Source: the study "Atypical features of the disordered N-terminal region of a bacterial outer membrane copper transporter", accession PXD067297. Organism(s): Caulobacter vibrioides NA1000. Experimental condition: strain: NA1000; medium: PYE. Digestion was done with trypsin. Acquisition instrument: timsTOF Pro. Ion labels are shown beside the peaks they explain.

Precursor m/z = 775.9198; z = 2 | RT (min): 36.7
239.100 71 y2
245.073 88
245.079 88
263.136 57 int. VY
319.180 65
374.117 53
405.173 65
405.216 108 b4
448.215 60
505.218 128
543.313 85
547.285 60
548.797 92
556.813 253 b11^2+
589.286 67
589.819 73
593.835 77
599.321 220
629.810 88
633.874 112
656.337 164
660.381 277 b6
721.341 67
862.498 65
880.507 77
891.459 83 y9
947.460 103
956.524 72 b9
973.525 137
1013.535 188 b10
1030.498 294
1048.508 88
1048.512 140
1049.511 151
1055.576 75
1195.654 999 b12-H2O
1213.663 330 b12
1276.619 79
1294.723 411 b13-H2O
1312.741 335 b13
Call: FSVAVRPAQGVTVYG
ID confidence: confident, 99%
Elemental formula: C71H111N19O20 | Calculated monoisotopic mass: 1549.8253 Da | Error: -0.1 ppm | Share of listed intensity explained: 53% | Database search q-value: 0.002 | Protein match: TonB-dependent receptor (CCNA_01859, A0A0H3C8C8) | Position in protein: 439-453 | Order taken from the database: F1-A4, V5-R6, P7-Q9, Y14-G15